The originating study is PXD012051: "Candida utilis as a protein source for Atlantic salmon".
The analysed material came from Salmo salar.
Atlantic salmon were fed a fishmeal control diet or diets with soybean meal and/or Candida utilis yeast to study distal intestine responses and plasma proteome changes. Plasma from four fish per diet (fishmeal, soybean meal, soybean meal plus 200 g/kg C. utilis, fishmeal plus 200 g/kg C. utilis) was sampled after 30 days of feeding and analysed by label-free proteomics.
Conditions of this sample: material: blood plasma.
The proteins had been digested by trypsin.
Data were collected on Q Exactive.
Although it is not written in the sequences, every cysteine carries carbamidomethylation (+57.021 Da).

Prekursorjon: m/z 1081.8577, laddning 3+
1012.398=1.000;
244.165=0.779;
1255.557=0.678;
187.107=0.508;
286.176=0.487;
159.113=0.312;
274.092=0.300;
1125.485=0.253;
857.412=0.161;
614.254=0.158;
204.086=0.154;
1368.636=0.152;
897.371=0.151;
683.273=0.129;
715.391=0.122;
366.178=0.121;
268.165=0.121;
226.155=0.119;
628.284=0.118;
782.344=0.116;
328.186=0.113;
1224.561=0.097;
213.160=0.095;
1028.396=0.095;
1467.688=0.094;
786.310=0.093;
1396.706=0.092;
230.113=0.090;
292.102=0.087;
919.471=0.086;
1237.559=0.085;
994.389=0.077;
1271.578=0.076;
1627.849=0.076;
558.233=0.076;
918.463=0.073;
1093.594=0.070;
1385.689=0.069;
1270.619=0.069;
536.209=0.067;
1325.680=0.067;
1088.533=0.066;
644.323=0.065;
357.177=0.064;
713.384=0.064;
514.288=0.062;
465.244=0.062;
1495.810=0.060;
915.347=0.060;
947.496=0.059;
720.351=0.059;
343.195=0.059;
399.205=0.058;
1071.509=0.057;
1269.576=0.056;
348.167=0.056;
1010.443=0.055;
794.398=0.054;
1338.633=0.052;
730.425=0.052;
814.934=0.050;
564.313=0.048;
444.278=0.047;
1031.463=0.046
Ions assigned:
| m/z | ion |
|---|---|
| 159.113 | a2 |
| 187.107 | b2 |
| 213.160 | internal VL |
| 226.155 | y2-H2O |
| 230.113 | internal TQ |
| 244.165 | y2 |
| 268.165 | b3-H2O |
| 286.176 | b3 |
| 328.186 | internal VLD |
| 343.195 | internal TQL |
| 357.177 | internal LDQ |
| 514.288 | b5 |
| 536.209 | internal PEGDH |
| 628.284 | y11++ |
| 683.273 | internal PEGDHF |
| 713.384 | b7 |
| 720.351 | y6 |
| 857.412 | y7 |
| 1071.509 | b10-NH3 |
| 1088.533 | b10 |
| 1237.559 | y11-H2O |
| 1255.557 | y11 |
| 1270.619 | b12-NH3 |
| 1368.636 | y12 |
| 1385.689 | b25++ |
| 1467.688 | y13 |
Peptide call: SVVLDQANNFQAM(ox)TQLVIPEGDHFVDDPK (prob. 0.90)
Modified residues: oxidation on M13 | Precursor mass error: -1.3 ppm | Backbone bonds with an ion: 12 of 28 | Neutral mass: 3242.551 Da